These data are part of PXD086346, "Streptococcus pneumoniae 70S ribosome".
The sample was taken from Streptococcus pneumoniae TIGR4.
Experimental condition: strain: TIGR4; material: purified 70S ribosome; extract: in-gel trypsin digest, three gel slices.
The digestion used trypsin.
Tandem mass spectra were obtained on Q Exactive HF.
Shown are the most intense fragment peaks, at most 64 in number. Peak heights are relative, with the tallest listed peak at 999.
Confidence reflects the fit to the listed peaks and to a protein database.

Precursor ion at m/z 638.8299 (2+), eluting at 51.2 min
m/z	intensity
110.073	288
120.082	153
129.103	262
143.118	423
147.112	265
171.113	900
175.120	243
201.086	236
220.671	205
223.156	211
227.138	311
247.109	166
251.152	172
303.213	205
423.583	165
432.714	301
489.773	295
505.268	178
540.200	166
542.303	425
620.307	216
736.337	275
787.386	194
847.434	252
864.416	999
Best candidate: VAELPFDSDRK
ID confidence: high, 99%
Alternatives: none
Modifications: none
Calculated monoisotopic mass: 1275.6459 Da
Error: -0.5 ppm
Explained intensity: 55%
Bond coverage: 6 of 10
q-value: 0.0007
Protein match: P-type Ca(2+) transporter (SP_1551, A0A0H2UQU8)
Protein positions: 436-446
Species: Streptococcus pneumoniae
Assigned peaks: 147.112 = y1; 303.213 = y2; 505.268 = y4; 620.307 = y5; 864.416 = y7; 432.714 = y7^2+; 171.113 = b2; 129.103 = y1-H2O; 143.118 = a2; 201.086 = internal-AE; 120.082 = imm(F)